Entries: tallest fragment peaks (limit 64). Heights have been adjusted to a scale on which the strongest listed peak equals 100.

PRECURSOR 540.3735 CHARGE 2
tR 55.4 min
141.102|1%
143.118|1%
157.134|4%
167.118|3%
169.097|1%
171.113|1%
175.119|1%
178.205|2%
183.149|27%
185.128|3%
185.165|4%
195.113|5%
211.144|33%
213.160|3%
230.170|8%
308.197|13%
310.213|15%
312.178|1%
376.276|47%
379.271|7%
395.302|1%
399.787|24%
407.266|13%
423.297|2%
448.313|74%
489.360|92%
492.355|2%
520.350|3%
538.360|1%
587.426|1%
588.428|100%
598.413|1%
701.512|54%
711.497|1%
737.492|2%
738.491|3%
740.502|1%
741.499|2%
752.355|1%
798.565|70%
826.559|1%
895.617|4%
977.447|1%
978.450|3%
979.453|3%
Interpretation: LAPPLVIK[+229.1629] (confidence 99%)
Mods: a TMT 6/10/11-plex tag on K8
Monoisotopic mass: 1078.7317 Da
Precursor error: +0.7 ppm
Explained intensity: 94%
Backbone bonds with an ion: 6 of 7
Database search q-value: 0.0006
Protein: Ornithine aminotransferase, mitochondrial (Oat, P29758)
Identified fragments:
141.102,int(AP-CO)
157.134,a2+
167.118,b2-H2O+
169.097,int(AP)
183.149,int(PL-CO)
185.128,b2+
185.165,int(LV-CO)
195.113,int(PP)
211.144,int(PL)
213.160,int(LV)
230.170,tag ion
308.197,int(PPL)
310.213,int(PLV)
376.276,y1+
399.787,y5++
407.266,int(PPLV)
423.297,int(PLVI)
448.313,y6++
489.360,y2+
520.350,int(PPLVI)
588.428,y3+
701.512,y4+
798.565,y5+
895.617,y6+

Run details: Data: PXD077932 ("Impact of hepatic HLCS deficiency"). Sample species: Mus musculus. Recorded for this sample: run type: fraction series; material: liver; genotype: Hlcs floxed; time: 24 h fasted; tmt mix: eGFP-injected control and iCre-injected Hlcs liver knockout; fraction: 9. The peptides come from proteins digested with trypsin. The instrument in this experiment was Orbitrap Fusion Lumos; ions were fragmented by HCD.